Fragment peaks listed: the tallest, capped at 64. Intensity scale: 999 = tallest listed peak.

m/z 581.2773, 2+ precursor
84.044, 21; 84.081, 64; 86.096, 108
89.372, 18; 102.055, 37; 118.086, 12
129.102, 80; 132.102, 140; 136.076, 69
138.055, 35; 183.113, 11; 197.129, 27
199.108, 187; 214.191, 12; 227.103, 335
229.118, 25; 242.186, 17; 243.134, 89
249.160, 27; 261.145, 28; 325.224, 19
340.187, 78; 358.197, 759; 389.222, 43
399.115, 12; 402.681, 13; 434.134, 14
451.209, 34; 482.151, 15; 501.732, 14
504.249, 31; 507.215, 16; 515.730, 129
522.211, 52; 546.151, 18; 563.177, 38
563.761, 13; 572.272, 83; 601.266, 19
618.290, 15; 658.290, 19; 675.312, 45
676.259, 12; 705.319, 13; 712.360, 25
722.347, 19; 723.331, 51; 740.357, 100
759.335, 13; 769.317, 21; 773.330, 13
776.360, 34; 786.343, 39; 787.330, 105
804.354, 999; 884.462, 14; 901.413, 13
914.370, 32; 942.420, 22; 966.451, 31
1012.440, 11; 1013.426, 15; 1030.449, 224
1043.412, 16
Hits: {"KLM(ox)DNGEPEL": "very strong, 99%"}
Monoisotopic mass: 1160.5383 Da
Precursor error: +1.5 ppm
Matched intensity: 85%
Protein: ATPase MORC2 (MORC2, Q9Y6X9)
Taxon: Homo sapiens
Order not fixed by the main ion series: K1-L2
Peaks accounted for: [(84.044, "immonium E-H2O"), (84.081, "immonium K-NH3"), (86.096, "immonium L/I"), (102.055, "immonium E"), (132.102, "y1"), (199.108, "int. EP-CO"), (214.191, "a2"), (227.103, "int. EP"), (242.186, "b2"), (243.134, "y2-H2O"), (261.145, "y2"), (325.224, "b3-CH4SO"), (340.187, "y3-H2O"), (358.197, "y3"), (389.222, "b3"), (402.681, "b7++"), (434.134, "int. M(ox)DNG"), (451.209, "b8++"), (504.249, "b4"), (507.215, "b9-NH3++"), (515.730, "b9++"), (572.272, "p-H2O++"), (601.266, "b5-NH3"), (618.290, "b5"), (658.290, "b6-NH3"), (675.312, "b6"), (740.357, "b7-CH4SO"), (773.330, "y7"), (776.360, "a7"), (786.343, "b7-H2O"), (787.330, "b7-NH3"), (804.354, "b7"), (901.413, "b8"), (966.451, "b9-CH4SO"), (1012.440, "b9-H2O"), (1013.426, "b9-NH3"), (1030.449, "b9")]

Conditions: Source species: Homo sapiens. Sample conditions: run type: fraction series; strain: SK-N-MC expressing HLA-A*02:01; material: cells; health: Ewing sarcoma; treatment: interferon gamma; dose: 100 IU/mL; time: 24 h; extract: HLA class I peptides (bb7.2 immunoprecipitation); fraction: 7. Peptides analyzed as is, no protease digest. Recorded with HCD fragmentation (instrument: Orbitrap Fusion).